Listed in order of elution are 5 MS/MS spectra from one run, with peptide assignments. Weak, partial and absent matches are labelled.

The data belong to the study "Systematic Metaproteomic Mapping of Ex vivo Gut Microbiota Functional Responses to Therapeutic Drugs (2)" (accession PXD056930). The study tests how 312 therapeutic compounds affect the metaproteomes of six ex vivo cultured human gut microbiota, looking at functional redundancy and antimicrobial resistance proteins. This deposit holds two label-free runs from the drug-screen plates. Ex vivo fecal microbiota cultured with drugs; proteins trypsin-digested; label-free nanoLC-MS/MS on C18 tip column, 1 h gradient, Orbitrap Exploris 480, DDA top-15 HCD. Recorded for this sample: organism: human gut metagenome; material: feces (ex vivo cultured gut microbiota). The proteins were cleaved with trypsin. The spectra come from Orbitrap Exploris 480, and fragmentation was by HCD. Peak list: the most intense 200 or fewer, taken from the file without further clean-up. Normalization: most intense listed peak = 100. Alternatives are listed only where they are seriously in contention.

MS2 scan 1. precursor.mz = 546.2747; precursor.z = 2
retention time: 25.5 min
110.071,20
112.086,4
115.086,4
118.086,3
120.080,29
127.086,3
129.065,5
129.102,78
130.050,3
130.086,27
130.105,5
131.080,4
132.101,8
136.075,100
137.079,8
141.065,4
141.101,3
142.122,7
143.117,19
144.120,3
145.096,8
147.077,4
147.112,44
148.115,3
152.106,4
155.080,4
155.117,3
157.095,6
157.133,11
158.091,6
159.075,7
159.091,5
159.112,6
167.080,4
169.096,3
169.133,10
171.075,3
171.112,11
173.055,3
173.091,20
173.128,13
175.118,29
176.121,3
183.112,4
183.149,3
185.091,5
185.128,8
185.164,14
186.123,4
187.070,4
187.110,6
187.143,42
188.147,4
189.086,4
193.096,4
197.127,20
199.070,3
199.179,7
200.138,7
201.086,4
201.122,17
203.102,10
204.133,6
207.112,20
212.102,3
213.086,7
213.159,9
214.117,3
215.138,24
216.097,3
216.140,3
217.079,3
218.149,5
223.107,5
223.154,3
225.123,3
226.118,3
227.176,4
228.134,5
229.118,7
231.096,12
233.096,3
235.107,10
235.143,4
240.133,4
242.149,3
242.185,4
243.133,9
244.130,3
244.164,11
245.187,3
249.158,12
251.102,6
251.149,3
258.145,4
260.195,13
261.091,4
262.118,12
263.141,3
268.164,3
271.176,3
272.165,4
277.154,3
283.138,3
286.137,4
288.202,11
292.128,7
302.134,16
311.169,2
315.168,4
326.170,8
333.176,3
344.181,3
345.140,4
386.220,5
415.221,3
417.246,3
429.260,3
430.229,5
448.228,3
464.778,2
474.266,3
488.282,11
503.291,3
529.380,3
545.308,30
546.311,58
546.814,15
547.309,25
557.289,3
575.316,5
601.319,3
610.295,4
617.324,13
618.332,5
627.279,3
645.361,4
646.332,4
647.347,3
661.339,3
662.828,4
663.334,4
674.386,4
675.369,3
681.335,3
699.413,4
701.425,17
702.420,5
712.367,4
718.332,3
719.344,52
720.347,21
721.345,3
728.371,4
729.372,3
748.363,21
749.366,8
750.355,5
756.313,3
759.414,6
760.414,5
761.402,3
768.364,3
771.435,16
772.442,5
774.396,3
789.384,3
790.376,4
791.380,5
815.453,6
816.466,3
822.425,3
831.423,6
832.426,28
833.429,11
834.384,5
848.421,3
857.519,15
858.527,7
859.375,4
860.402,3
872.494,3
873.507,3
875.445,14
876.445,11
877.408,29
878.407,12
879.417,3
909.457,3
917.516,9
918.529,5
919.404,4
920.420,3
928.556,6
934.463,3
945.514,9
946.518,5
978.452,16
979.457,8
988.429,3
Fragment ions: R-NH3 immonium = 112.086, y(1)-NH3 = 158.091, y(1) = 175.118, y(1) 13C = 176.121, a(2) = 215.138, a(2) 13C = 216.140, b(2)-H2O = 225.123, b(2) = 243.133, y(2)-NH3 = 271.176, y(2) = 288.202, b(3)-H2O = 326.170, b(3) = 344.181, y(3) = 417.246, y(4) = 488.282, y(5) = 617.324, y(5) 13C = 618.332, y(6) = 748.363, y(6) 13C = 749.366, y(8) = 978.452, y(8) 13C = 979.457
Possible identities:
#1 LQ[Deamidated]TMEAELR | 90%
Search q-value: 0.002
Order not fixed by the main ion series: none

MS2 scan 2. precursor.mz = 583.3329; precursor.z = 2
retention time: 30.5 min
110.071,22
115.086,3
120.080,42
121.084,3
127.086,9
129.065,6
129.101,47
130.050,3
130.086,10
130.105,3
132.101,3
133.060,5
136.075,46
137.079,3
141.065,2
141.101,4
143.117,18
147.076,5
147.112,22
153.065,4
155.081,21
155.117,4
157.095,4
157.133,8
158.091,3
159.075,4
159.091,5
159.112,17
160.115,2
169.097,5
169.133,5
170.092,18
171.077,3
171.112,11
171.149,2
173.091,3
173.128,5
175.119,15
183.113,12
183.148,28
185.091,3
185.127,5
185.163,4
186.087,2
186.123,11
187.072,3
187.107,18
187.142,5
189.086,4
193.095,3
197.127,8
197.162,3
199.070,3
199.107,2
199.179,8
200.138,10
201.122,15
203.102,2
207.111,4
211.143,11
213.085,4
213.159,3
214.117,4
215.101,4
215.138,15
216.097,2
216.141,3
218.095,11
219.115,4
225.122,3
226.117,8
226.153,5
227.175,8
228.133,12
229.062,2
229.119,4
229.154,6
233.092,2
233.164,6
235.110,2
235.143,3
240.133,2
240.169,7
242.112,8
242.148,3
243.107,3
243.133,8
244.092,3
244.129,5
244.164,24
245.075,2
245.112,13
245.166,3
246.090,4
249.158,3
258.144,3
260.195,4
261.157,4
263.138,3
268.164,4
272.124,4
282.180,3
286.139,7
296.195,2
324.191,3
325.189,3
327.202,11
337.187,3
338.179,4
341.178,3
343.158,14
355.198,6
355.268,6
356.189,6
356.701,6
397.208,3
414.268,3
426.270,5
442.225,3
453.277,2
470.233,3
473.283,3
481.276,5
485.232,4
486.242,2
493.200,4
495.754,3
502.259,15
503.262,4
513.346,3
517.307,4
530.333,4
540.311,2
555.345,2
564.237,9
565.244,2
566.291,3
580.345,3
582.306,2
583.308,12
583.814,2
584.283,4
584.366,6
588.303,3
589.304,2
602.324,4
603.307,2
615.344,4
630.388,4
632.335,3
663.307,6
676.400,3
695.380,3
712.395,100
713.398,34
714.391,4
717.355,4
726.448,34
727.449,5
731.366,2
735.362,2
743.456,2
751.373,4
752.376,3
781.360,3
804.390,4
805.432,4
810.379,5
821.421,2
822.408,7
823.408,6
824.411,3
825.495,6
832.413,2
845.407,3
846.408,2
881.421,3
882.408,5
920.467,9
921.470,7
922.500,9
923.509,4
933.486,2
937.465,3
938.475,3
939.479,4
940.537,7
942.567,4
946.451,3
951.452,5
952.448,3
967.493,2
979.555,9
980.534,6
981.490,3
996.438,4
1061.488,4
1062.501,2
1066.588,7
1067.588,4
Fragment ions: no assignments
Possible identities: not identified

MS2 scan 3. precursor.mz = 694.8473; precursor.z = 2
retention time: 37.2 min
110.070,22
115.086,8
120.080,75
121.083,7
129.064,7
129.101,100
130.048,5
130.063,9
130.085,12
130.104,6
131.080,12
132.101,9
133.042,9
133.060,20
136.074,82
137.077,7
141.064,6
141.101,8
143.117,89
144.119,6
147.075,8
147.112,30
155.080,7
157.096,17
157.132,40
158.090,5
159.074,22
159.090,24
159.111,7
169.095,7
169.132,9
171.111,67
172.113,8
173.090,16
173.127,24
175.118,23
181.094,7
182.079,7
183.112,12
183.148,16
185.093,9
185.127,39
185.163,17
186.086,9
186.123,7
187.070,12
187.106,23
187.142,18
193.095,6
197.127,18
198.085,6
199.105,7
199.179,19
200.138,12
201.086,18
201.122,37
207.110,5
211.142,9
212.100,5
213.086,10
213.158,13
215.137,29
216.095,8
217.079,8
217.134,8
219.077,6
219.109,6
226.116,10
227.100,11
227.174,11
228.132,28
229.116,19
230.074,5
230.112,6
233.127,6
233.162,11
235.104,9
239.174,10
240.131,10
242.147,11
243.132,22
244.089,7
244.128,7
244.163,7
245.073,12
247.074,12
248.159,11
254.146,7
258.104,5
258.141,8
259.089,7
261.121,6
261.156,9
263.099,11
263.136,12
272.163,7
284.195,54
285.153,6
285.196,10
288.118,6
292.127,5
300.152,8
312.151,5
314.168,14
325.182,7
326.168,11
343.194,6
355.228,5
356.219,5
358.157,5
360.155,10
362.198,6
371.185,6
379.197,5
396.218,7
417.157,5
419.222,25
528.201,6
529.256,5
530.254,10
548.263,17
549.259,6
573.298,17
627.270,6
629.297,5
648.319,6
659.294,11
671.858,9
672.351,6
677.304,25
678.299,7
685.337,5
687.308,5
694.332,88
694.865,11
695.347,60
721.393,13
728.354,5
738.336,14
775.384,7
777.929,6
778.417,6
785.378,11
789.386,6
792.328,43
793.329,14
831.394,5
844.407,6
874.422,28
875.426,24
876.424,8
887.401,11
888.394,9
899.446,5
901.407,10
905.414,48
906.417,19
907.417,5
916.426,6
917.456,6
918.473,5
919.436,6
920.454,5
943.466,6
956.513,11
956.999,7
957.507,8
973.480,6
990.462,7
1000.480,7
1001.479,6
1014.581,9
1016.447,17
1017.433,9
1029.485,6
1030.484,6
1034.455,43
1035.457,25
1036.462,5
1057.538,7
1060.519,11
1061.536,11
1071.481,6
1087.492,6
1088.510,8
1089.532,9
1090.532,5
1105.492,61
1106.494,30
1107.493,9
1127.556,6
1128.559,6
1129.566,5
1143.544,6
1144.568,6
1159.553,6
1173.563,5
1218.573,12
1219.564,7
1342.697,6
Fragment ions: y(1)-H2O = 129.101, y(1)-NH3 = 130.085, a(2) = 143.117, a(2) 13C = 144.119, y(1) = 147.112, b(2) = 171.111, b(2) 13C = 172.113, y(2) = 248.159, b(3) = 284.195, b(3) 13C = 285.196, int(LAQ[Deamidated]) = 314.168, b(4) = 355.228, int(Q[Deamidated]LD) = 358.157, y(3) = 362.198, y(4) = 419.222, y(5)-H2O = 530.254, y(5) = 548.263, y(6)-H2O = 659.294, y(6) = 677.304, y(7) = 792.328, y(7) 13C = 793.329, y(8)-H2O = 887.401, y(8) = 905.414, y(8) 13C = 906.417, y(8) 13C2 = 907.417, y(9)-H2O = 1016.447, y(9)-NH3 = 1017.433, y(9) = 1034.455, y(9) 13C = 1035.457, y(9) 13C2 = 1036.462, y(10) = 1105.492, y(10) 13C = 1106.494, y(10) 13C2 = 1107.493, y(11) = 1218.573
Possible identities:
#1 GLLAQ[Deamidated]LDEEGNTK | 99%
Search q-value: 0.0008
Order not fixed by the main ion series: G1-L2

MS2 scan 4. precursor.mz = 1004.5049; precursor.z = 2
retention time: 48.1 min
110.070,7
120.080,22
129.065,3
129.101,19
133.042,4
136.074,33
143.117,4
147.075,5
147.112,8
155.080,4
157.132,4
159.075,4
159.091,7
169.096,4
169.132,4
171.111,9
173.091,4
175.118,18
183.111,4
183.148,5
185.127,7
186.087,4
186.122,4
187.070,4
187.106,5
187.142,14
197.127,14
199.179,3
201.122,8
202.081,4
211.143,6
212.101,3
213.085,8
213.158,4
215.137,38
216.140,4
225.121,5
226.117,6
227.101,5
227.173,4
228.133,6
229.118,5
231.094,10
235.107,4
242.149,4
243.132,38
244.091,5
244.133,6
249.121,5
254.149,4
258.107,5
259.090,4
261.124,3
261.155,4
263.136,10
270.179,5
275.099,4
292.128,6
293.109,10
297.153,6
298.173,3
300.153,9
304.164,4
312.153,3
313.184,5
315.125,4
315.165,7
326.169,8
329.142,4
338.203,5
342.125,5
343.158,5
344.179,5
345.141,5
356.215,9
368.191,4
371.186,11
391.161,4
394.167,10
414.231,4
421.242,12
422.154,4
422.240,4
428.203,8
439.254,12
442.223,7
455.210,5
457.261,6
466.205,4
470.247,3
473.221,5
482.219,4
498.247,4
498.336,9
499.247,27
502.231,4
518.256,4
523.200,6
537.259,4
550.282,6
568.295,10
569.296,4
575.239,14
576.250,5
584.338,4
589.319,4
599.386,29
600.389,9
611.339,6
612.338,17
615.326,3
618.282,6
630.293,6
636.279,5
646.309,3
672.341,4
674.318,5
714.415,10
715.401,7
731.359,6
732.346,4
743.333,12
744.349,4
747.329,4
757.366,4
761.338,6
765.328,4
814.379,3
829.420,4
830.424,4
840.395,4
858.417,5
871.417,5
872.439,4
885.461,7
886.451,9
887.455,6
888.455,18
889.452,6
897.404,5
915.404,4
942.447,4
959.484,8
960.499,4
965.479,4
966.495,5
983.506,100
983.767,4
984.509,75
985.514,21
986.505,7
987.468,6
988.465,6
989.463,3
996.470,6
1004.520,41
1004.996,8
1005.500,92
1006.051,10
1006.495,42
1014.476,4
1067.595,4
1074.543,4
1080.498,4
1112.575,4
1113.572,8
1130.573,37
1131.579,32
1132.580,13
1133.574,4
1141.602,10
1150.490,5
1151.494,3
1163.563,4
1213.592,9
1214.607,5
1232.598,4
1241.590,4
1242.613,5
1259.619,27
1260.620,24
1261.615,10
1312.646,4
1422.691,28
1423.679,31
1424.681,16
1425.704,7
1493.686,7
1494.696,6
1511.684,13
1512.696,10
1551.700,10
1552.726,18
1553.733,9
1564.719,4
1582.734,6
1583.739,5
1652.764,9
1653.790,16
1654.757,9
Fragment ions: no assignments
Possible identities: not identified

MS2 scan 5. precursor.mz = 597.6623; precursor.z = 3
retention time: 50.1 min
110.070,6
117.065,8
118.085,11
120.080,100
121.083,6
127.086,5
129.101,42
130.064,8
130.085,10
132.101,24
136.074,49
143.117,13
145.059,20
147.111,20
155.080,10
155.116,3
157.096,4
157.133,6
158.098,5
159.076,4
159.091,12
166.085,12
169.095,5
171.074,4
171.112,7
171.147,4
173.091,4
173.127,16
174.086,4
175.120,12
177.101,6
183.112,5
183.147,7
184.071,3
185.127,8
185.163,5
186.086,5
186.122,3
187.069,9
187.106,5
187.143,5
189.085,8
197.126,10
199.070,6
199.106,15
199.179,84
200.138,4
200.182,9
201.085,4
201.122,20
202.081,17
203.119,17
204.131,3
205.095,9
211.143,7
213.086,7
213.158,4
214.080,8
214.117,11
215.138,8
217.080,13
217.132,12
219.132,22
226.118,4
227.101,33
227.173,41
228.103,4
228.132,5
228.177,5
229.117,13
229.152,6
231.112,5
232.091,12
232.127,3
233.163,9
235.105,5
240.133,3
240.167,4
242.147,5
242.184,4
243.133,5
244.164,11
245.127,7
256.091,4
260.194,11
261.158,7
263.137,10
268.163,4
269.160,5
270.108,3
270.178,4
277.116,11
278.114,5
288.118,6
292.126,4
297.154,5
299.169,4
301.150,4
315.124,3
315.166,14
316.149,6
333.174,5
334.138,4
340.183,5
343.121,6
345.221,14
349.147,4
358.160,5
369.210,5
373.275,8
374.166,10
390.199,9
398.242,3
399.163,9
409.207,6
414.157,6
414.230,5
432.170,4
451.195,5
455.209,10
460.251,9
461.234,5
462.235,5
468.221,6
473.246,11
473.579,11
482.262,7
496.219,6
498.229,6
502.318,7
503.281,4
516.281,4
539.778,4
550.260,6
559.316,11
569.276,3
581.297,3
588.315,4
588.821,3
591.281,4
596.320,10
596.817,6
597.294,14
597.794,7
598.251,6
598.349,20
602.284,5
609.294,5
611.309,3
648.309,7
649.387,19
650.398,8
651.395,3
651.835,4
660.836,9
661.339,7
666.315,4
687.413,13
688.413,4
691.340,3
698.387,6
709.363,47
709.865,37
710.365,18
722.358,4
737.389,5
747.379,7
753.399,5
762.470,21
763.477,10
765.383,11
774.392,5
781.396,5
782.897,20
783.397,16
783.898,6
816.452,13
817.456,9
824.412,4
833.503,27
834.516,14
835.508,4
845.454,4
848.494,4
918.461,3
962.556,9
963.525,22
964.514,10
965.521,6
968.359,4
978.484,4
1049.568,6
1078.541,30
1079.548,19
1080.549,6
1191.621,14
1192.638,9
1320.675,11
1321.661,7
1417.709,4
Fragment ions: F immonium = 120.080, F immonium 13C = 121.083, y(1) = 175.120, a(2) = 199.179, a(2) 13C = 200.182, b(2) = 227.173, b(2) 13C = 228.177, int(PEI) = 340.183, y(3) = 345.221, int(EID) = 358.160, int(FPE) = 374.166, int(KVDA) = 414.230, int(PEID) = 455.209, y(4) = 460.251, y(12)^3 = 473.246, y(12)^3 13C = 473.579, y(8)^2 = 482.262, y(9)^2 = 539.778, y(5) = 559.316, y(11)-H2O^2 = 651.835, y(11)^2 = 660.836, y(11)^2 13C = 661.339, y(6) = 687.413, y(6) 13C = 688.413, y(12)^2 = 709.363, y(12)^2 13C = 709.865, y(12)^2 13C2 = 710.365, y(13)-NH3^2 = 774.392, y(13)^2 = 782.897, y(13)^2 13C = 783.397, y(13)^2 13C2 = 783.898, y(7) = 816.452, y(7) 13C = 817.456, y(8) = 963.525, y(9) = 1078.541, y(9) 13C = 1079.548, y(9) 13C2 = 1080.549, y(10) = 1191.621, y(11) = 1320.675, y(12) = 1417.709
Possible identities:
#1 IIFPEIDFEKVDAVR | 99%
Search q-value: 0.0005
Peptide ends: one end was not made by the enzyme
Order not fixed by the main ion series: A13-V14